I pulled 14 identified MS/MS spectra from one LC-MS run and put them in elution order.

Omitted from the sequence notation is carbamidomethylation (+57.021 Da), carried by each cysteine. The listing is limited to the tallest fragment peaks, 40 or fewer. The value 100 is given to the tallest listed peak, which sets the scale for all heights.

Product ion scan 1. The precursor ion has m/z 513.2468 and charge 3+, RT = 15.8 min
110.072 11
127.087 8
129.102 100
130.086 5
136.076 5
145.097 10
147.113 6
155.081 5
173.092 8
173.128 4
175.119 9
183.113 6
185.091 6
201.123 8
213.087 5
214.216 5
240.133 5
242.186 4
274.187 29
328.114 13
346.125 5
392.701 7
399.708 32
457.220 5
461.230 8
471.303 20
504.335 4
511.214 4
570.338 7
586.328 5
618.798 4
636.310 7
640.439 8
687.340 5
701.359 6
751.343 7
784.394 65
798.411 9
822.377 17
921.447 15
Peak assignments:
129.102 → y1-H2O
822.377 → y7
921.447 → y8
145.097 → a2
173.092 → b2
461.230 → y8 2+
751.343 → y6
636.310 → y5
147.113 → y1
155.081 → b2-H2O
130.086 → y1-NH3
618.798 → y11 2+
Best match: ATEDTVVADKNCSK
Confidence: 90%
Error: +6.2 ppm
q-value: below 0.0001

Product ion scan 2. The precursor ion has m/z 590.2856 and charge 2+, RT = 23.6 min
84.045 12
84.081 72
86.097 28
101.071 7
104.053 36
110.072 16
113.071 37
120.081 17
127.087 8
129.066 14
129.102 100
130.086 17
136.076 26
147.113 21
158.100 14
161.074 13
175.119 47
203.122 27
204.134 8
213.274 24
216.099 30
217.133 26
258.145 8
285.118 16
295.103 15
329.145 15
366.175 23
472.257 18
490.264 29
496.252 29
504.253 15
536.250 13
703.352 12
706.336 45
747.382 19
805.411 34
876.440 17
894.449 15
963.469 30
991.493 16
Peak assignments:
129.102 → y1-H2O
84.081 → immonium K-NH3
104.053 → immonium M
496.252 → y8 2+
136.076 → immonium Y
147.113 → y1
747.382 → y6
876.440 → y7-H2O
130.086 → y1-NH3
120.081 → immonium F
110.072 → immonium H
991.493 → y8
504.253 → y4
894.449 → y7
161.074 → a2
204.134 → y2
Best match: GMPFKDYHGK
Confidence: 99%
Error: +2.0 ppm
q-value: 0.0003

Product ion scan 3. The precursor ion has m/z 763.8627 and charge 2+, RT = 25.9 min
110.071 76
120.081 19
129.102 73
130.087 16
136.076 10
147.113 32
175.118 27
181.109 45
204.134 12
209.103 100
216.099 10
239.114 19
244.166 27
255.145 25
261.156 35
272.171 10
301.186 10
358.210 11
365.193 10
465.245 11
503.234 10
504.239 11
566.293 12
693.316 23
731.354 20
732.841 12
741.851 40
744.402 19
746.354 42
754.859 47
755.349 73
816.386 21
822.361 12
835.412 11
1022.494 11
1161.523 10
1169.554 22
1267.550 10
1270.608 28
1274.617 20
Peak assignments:
755.349 → prec-NH3 2+
129.102 → y1-H2O
754.859 → prec-H2O 2+
147.113 → y1
1270.608 → y11
244.166 → y2
1169.554 → y10
120.081 → immonium F
744.402 → y7
239.114 → b2-H2O
130.087 → y1-NH3
358.210 → y4
1022.494 → y9
503.234 → y9-NH3 2+
136.076 → immonium Y
301.186 → y3
Best match: QQTFYDRTEGGPK
Confidence: 99%
Error: -3.5 ppm
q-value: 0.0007

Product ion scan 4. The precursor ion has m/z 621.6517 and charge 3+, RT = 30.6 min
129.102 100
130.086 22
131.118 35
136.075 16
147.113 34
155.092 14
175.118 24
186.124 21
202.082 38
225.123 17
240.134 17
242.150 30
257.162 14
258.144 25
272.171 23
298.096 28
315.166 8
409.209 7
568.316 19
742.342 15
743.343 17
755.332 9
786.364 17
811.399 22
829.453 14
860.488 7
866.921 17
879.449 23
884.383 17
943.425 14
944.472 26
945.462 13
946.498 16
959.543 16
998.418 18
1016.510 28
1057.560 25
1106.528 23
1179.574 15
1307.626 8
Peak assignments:
129.102 → y1-H2O
147.113 → y1
242.150 → b2
1016.510 → y8
258.144 → y2-NH3
879.449 → y7
130.086 → y1-NH3
811.399 → y13 2+
225.123 → b2-NH3
866.921 → y14-NH3 2+
786.364 → b13-NH3 2+
136.075 → immonium Y
1179.574 → y9
257.162 → y2-H2O
1307.626 → y10
315.166 → internal SNI
Best match: IQSNIQYHAEFEKQK
Confidence: 90%
Error: +0.5 ppm
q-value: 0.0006

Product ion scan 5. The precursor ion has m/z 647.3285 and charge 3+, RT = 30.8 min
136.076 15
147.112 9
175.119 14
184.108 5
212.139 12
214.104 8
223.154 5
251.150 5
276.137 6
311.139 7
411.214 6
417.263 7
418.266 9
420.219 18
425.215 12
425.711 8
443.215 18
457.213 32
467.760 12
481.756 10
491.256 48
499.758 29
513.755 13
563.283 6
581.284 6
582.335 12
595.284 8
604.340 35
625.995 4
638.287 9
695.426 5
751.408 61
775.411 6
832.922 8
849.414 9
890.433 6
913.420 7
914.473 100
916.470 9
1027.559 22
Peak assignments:
914.473 → y8
751.408 → y7
491.256 → y5
604.340 → y6
457.213 → b7 2+
1027.559 → y9
420.219 → y4
136.076 → immonium Y
175.119 → y1
513.755 → b8 2+
212.139 → b2-CH4SO
595.284 → b9 2+
832.922 → y14 2+
311.139 → internal YF
913.420 → b7
276.137 → b2
775.411 → y13 2+
251.150 → internal HI
223.154 → internal HI-CO
625.995 → prec-CH4SO 3+
Best match: M[Oxidation]KDKQEHIYFIAGTSR
Confidence: 99%
Error: +0.8 ppm
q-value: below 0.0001

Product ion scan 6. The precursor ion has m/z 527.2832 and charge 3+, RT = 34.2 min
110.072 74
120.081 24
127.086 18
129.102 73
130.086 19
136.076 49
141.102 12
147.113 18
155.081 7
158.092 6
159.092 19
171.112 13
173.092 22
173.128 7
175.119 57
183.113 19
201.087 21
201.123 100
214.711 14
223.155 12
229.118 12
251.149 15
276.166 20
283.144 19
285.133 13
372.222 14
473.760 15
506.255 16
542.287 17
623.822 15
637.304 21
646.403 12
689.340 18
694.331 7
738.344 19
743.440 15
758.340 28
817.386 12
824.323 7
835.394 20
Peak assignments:
175.119 → y1
637.304 → y5
835.394 → y7
276.166 → y2
738.344 → y6
506.255 → y4
817.386 → y7-H2O
158.092 → y1-NH3
Best match: KTTIVTTPTMTETR
Confidence: 90%
Error: -0.6 ppm
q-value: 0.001

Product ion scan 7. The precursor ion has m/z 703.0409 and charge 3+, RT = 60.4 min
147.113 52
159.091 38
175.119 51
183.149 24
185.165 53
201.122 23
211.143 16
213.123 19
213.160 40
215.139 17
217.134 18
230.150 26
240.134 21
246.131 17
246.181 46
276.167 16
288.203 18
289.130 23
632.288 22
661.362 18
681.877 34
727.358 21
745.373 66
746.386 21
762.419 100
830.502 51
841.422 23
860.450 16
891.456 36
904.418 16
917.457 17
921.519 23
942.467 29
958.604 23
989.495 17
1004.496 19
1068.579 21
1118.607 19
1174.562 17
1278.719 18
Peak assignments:
745.373 → b7
147.113 → y1
830.502 → y8
246.181 → y2
681.877 → y12 2+
958.604 → y9
632.288 → b6
727.358 → b7-H2O
215.139 → y4-NH3 2+
989.495 → b9
860.450 → y15 2+
Best match: GTTKEDLPFCKGDVLSIVK
Confidence: 90%
Error: -1.1 ppm
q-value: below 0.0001

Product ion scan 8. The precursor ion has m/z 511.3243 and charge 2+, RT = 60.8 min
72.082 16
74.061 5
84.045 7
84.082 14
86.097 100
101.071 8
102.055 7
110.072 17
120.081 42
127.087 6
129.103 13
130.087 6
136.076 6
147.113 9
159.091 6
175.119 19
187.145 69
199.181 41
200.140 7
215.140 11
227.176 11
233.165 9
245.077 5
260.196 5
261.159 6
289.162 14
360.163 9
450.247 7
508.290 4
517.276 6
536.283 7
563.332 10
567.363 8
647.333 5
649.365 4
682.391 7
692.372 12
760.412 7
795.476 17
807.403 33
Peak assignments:
86.097 → immonium L/I
199.181 → a2
110.072 → immonium H
795.476 → y7
84.082 → immonium K-NH3
129.103 → y1-H2O
227.176 → b2
147.113 → y1
567.363 → y5
682.391 → y6
130.087 → y1-NH3
260.196 → y2
Best match: LILDLGHLK
Confidence: 99%
Error: +0.9 ppm
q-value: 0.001
Further peaks fit a co-eluting peptide: TLDELFQR/2 at m/z 511.27, with y1 175.119, b2 215.140, y3 450.247, y4 563.332, y5 692.372, y6 807.403

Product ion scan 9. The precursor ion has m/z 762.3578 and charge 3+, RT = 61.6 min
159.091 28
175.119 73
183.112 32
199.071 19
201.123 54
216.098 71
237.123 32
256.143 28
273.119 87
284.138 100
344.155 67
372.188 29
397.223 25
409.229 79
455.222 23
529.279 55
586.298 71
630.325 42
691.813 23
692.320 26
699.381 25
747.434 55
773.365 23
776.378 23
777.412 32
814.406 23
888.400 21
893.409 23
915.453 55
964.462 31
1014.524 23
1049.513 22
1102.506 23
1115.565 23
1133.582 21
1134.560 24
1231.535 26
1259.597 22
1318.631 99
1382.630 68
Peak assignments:
1318.631 → y12-CH4SO
409.229 → y3
175.119 → y1
216.098 → b2
1382.630 → y12
344.155 → b3
747.434 → y6
159.091 → immonium W
692.320 → y12 2+ M+1
397.223 → internal PWL
691.813 → y12 2+
199.071 → b2-NH3
Best match: SQQYPWLPSSM[Oxidation]GCPQLPHR
Confidence: 90%
Error: -0.1 ppm
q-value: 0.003

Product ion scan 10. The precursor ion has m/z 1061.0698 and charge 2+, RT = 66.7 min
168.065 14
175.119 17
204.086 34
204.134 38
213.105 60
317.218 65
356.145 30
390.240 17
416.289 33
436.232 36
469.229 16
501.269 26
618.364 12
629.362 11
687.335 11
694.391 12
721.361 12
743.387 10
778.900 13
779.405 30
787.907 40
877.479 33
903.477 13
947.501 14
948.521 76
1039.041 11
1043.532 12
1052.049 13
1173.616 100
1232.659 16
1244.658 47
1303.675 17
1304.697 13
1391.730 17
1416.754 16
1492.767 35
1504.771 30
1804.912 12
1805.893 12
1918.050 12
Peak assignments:
1173.616 → y11
948.521 → b9
317.218 → y3
1244.658 → y12
787.907 → b15 2+
204.134 → y2
1492.767 → y14
416.289 → y4
877.479 → b8
356.145 → internal PEE
779.405 → b15-NH3 2+
501.269 → b5
1391.730 → y13
1303.675 → b12
1416.754 → b13
469.229 → internal PEEI
947.501 → y18 2+
778.900 → b15-H2O 2+
1052.049 → prec-H2O 2+
1804.912 → b17
618.364 → y6
629.362 → b6
743.387 → b14-H2O 2+
Best match: VKGTDKTFAPEEISAMVLGK
Confidence: 99%
Error: +3.0 ppm
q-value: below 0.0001

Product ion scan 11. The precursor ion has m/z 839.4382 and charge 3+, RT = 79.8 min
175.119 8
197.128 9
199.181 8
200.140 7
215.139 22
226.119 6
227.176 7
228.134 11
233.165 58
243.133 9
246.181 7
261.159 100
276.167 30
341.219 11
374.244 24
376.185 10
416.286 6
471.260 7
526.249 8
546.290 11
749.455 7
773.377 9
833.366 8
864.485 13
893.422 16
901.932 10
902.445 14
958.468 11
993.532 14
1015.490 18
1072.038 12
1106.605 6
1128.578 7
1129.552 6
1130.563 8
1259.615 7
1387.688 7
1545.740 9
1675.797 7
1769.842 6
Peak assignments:
261.159 → b2
233.165 → a2
374.244 → b3
1015.490 → y18 2+
893.422 → y16-NH3 2+
1072.038 → y19 2+
228.134 → internal LN
546.290 → y5
341.219 → internal LLN
958.468 → y17 2+
901.932 → y16 2+
376.185 → y3
1545.740 → y14
773.377 → y14 2+
1130.563 → y10
199.181 → internal LL-CO
1259.615 → y11
200.140 → internal LN-CO
1128.578 → b20 2+
227.176 → internal LL
1387.688 → y12
471.260 → y4-H2O
Best match: LFLLNLQESAQEVERAEGLDNK
Confidence: 99%
Error: +0.4 ppm
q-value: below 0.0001

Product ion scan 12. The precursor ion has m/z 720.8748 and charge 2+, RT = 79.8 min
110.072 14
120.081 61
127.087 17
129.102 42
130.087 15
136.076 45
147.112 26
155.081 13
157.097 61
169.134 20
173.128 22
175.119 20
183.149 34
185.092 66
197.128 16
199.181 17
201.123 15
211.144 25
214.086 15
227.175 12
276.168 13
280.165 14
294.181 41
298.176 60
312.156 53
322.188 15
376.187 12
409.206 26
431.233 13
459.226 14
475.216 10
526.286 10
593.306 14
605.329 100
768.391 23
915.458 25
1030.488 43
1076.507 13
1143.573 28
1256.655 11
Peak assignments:
605.329 → y5
185.092 → b2
120.081 → immonium F
157.097 → a2
298.176 → b3
312.156 → internal PVD
136.076 → immonium Y
1030.488 → y8
129.102 → y1-H2O
294.181 → y2
183.149 → internal PI-CO
1143.573 → y9
409.206 → y3
147.112 → y1
915.458 → y7
211.144 → internal PI
768.391 → y6
169.134 → internal PV-CO
199.181 → internal II-CO
197.128 → internal PV
130.087 → y1-NH3
280.165 → b3-H2O
459.226 → internal PVDF
276.168 → y2-H2O
376.187 → y6-NH3 2+
227.175 → internal II
1256.655 → y10
526.286 → b5
475.216 → internal YPVD
Best match: SPIIDFYPVDFK
Confidence: 99%
Error: +1.0 ppm
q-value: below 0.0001

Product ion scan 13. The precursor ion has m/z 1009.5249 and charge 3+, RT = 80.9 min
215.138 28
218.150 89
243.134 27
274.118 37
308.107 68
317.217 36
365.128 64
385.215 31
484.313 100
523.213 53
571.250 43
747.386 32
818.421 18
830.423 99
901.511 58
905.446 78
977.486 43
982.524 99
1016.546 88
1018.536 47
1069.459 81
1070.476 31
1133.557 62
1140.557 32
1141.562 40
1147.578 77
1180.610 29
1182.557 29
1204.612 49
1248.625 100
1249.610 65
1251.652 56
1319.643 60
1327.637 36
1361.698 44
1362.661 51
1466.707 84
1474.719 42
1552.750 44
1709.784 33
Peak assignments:
484.313 → b4
1248.625 → y12
982.524 → b10
218.150 → y2
1016.546 → y10
1147.578 → y11
1319.643 → y26-H2O 2+
901.511 → y9
1251.652 → b13
1552.750 → b15
1361.698 → y13
571.250 → internal PTAWD
317.217 → y3
1180.610 → b12
215.138 → internal IT
243.134 → internal LE
Best match: KLEIPGADSAPTAWDIITMDGQSQALVAK
Confidence: 90%
Error: +3.2 ppm
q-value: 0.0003
Further peaks fit a co-eluting peptide: FCGWFDADLSATGLEEAK/2 at m/z 1008.95, with b2 308.107, b3 365.128, y7 747.386, y8 818.421, y10 1018.536, y12 1204.612, y14 1466.707

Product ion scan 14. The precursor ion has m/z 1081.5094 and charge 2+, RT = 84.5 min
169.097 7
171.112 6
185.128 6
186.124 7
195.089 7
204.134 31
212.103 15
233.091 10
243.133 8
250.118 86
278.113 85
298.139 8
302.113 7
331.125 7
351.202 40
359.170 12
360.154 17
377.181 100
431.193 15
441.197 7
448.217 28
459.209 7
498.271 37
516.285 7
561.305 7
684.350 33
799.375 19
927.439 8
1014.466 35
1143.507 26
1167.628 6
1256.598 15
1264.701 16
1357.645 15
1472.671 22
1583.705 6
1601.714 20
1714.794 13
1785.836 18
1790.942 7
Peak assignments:
377.181 → b3
250.118 → a2
278.113 → b2
351.202 → y3
498.271 → y4
1014.466 → y8
684.350 → y5
204.134 → y2
448.217 → b4
1143.507 → y9
1472.671 → y12
1601.714 → y13
799.375 → y6
1785.836 → y15
360.154 → b3-NH3
1357.645 → y11
431.193 → b4-NH3
1256.598 → y10
1714.794 → y14
359.170 → b3-H2O
243.133 → internal LE
927.439 → y7
561.305 → b5
186.124 → y2-H2O
331.125 → internal SQD
302.113 → internal DW
459.209 → internal LEDT
185.128 → internal AL
171.112 → internal VA
1583.705 → y13-H2O
Best match: NYVALEDTLESQDWFFGK
Confidence: 99%
Error: +1.8 ppm
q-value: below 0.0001

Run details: The sample derives from Dreissena polymorpha. The proteins had been digested by trypsin. The mass spectrometer was Q Exactive.